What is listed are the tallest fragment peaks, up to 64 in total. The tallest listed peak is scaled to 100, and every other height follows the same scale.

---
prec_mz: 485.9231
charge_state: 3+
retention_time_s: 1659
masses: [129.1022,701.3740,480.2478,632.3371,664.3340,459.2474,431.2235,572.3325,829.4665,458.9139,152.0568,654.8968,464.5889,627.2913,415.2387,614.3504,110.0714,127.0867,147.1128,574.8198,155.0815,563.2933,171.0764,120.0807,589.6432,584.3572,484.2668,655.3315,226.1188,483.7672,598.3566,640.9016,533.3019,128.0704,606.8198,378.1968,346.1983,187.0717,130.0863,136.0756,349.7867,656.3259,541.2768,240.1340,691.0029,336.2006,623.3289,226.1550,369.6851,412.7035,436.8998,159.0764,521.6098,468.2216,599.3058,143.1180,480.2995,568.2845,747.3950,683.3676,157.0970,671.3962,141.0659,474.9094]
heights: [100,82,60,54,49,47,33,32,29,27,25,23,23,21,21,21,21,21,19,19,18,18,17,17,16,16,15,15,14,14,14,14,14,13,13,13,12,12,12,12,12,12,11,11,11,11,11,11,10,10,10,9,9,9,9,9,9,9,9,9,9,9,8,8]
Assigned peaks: 459.2474 y3 +HRF; 572.3325 y4 +L; 701.3740 y5 +E; 829.4665 y6 +K; 415.2387 y6^2+; 483.7672 y7^2+ +H; 533.3019 y8^2+ +V; 606.8198 y9^2+ +M[Oxidation]; 664.3340 y10^2+ +D; 627.2913 b5; 378.1968 b6^2+ +K; 683.3676 y5-H2O; 574.8198 y9-CH4SO^2+; 632.3371 y10-CH4SO^2+; 655.3315 y10-H2O^2+; 226.1188 b2-H2O; 563.2933 b5-CH4SO; 369.6851 b6-NH3^2+; 464.5889 precursor-CH4SO^3+; 480.2478 precursor-NH3^3+; 110.0714 imm H; 120.0807 imm F; 484.2668 y7^2+ M+1
Likeliest peptide: KDM[Oxidation]VHKELHRF [99%]
Calculated monoisotopic mass: 1454.7453 Da
Bond coverage: 8 of 10
Protein: Protein YIF1A (YIF1A, O95070)
Order not fixed by the main ion series: H9-F11

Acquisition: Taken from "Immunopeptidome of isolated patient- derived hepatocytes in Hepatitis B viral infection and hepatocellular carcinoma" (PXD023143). The specimen is from Homo sapiens. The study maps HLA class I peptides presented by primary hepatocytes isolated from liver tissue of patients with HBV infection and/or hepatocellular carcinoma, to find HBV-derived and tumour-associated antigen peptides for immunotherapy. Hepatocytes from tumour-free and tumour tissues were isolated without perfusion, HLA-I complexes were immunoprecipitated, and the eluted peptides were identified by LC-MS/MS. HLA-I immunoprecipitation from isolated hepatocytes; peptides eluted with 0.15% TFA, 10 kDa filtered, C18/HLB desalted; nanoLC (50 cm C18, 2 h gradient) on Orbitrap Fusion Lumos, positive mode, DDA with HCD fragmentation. Recorded for this sample: extract: HLA-I bound peptides (immunoprecipitation). Was there a digestion step? No, the peptides were measured without protease treatment. Peptides were fragmented with HCD and the spectra were recorded on Orbitrap Fusion Lumos.